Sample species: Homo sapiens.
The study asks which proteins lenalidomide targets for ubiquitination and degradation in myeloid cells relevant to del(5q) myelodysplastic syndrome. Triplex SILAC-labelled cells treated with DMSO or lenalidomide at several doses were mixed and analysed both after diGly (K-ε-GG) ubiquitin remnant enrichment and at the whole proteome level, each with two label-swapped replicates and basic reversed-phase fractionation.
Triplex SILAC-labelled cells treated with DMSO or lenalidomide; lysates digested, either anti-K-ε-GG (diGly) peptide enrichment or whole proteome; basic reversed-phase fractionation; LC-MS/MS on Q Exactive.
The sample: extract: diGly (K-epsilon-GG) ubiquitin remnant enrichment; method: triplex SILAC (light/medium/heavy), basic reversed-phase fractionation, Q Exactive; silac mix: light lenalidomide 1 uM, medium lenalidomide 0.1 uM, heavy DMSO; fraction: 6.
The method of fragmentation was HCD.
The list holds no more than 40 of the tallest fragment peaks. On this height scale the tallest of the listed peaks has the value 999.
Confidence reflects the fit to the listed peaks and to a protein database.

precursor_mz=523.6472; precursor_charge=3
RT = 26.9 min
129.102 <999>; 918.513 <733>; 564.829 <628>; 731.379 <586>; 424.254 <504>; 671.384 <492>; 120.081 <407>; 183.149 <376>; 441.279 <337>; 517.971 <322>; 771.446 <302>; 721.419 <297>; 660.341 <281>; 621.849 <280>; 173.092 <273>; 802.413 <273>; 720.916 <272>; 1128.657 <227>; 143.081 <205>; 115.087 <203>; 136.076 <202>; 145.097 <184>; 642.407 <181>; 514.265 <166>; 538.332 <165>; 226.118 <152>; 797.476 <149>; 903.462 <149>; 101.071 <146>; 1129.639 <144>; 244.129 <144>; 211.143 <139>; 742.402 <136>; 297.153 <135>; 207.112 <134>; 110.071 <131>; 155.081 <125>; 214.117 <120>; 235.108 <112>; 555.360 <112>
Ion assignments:
642.407 → y5
771.446 → y6 +E
918.513 → y7 +F
1128.657 → y9 +PL
564.829 → y9^2
621.849 → y10^2 +N
671.384 → y11^2 +V
720.916 → y12^2 +V
441.279 → b4
538.332 → b5 +P
244.129 → y2-17
211.143 → b2-17
424.254 → b4-17
517.971 → precursor-17^3
214.117 → VN internal
120.081 → imm F
721.419 → y12^2 iso1
Likeliest peptide: KVVNPLFEKRPKN
Match confidence: 99%
Calculated monoisotopic mass: 1567.9198 Da
Intensity explained: 51%
Bonds covered: 8 of 12
From protein: Large ribosomal subunit protein eL8 (RPL7A, P62424)